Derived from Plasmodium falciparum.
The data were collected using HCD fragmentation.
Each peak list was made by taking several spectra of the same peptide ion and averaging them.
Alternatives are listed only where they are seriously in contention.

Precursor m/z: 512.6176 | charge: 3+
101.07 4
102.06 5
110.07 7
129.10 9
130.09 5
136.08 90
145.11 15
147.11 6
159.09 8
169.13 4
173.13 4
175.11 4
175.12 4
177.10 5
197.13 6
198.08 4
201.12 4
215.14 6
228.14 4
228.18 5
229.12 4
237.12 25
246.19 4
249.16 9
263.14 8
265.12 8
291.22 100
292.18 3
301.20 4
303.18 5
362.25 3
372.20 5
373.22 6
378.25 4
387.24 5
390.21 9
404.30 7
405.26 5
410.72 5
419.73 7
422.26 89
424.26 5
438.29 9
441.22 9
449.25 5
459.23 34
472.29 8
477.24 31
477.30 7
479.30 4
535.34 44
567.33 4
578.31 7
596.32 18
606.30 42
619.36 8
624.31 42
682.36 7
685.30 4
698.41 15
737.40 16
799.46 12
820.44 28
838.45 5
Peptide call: [iTRAQ4plex]-GTSSFITYLMK[iTRAQ4plex]
Probability correct: 0.99
Mods: an iTRAQ 4-plex tag on the N-terminus and an iTRAQ 4-plex tag on K11 | Calculated monoisotopic mass: 1534.8309 Da | Intensity explained: 74% | Bonds covered: 9 of 10
What each peak is: 291.22 -> y1 | 136.08 -> immonium Y | 422.26 -> y2 | 535.34 -> y3 | 606.30 -> b5-H2O | 624.31 -> b5 | 459.23 -> b4-H2O | 477.24 -> b4 | 820.44 -> b7-H2O | 237.12 -> internal TY-CO | 596.32 -> a5 | 737.40 -> b6 | 698.41 -> y4 | 145.11 -> tag ion | 799.46 -> y5 | 390.21 -> b3 | 265.12 -> internal TY | 215.14 -> internal IT | 197.13 -> internal IT-H2O | 838.45 -> b7 | 303.18 -> b2 | 449.25 -> a4 | 372.20 -> b3-H2O